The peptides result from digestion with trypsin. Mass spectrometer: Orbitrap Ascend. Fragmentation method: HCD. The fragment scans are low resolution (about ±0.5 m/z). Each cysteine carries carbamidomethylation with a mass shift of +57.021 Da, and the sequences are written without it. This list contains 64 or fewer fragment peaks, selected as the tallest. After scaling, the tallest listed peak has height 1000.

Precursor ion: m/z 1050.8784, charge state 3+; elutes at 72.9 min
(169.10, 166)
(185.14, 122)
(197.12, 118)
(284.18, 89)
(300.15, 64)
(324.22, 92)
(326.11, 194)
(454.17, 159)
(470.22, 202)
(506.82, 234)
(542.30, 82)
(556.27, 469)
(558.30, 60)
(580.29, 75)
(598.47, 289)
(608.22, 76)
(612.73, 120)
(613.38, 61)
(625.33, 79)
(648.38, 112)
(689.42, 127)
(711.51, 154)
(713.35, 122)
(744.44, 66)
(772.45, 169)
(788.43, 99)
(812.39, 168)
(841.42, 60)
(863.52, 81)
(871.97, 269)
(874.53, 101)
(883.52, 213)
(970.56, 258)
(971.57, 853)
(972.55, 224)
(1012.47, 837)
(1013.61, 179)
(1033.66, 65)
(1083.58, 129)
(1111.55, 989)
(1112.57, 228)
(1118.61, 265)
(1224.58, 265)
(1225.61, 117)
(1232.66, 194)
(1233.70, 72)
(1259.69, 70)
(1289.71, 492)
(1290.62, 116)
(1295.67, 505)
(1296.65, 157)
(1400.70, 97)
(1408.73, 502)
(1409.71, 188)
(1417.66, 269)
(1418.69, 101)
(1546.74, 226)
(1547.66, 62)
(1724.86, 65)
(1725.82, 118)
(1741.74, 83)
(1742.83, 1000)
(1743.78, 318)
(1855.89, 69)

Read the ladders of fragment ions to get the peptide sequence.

Precursor m/z 1050.8784, charge 3+, neutral mass 3149.613 Da.

y ladder from the C-terminus, baseline water + proton = 19.018:
y 185.14: +166.12 = a stretch that the mass alone does not identify
y 284.18: +99.04 = V
y 470.22: +186.04 = W
y 598.47: +128.25 = K/Q
y 711.51: +113.04 = L/I
y 874.53: +163.02 = Y
y 971.57: +97.04 = P
y 1118.61: +147.04 = F
y 1232.66: +114.05 = N
y 1289.71: +57.05 = G
y 1417.66: +127.95 = K/Q
y 1546.74: +129.08 = E
y 1742.83: +196.09 = tentatively P + V, order unknown
y 1855.89: +113.06 = L/I
MH+ minus the last y ion: 1294.73 = a stretch that the mass alone does not identify

b-ion ladder, read starting at the N-terminus, from a single proton (1.007):
b 324.22: +323.21 = tentatively C(+57.02) + Y, or H + W, order unknown
b 713.35: +389.13 = a stretch that the mass alone does not identify
b 812.39: +99.04 = V
b 883.52: +71.13 = A
b 1012.47: +128.95 = E
b 1111.55: +99.08 = V
b 1224.58: +113.03 = L/I
b 1295.67: +71.09 = A
b 1408.73: +113.06 = L/I

Combined: [gap 323.21][gap 389.13]VAEVLAL[gap 196.09]E(K/Q)GNFPYL(K/Q)WV[gap 166.12]. These steps give only the mass of each gap. L is written for L/I.

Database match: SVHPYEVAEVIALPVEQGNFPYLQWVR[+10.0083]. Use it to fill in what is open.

323.21 = SVH (calculated 323.159)
389.13 = PYE (calculated 389.159)
196.09 = PV (calculated 196.121)
166.12 = R[+10.0083] (calculated 166.109)
Peptide mass: 3149.621 Da (calculated).

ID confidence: firm, 99%
Fragment ions:
  169.10 b2-H2O
  185.14 y1
  284.18 y2
  300.15 y4²⁺
  324.22 b3
  470.22 y3
  506.82 b9²⁺
  556.27 b10²⁺ or a5
  580.29 y4-H2O
  598.47 y4
  612.73 b11²⁺
  648.38 b12²⁺
  711.51 y5
  713.35 b6
  744.44 b14-H2O²⁺
  812.39 b7
  871.97 y14²⁺
  874.53 y6
  883.52 b8
  971.57 y7
  972.55 y7 13C
  1012.47 b9
  1013.61 b9 13C
  1083.58 a10
  1111.55 b10
  1112.57 b10 13C
  1118.61 y8
  1224.58 b11
  1225.61 b11 13C
  1232.66 y9
  1233.70 y9 13C
  1289.71 y10
  1290.62 y10 13C
  1295.67 b12
  1296.65 b12 13C
  1400.70 y11-NH3
  1408.73 b13
  1409.71 b13 13C
  1417.66 y11
  1418.69 y11 13C
  1546.74 y12
  1547.66 y12 13C
  1724.86 y14-H2O
  1725.82 y14-NH3
  1742.83 y14
  1743.78 y14 13C
  1855.89 y15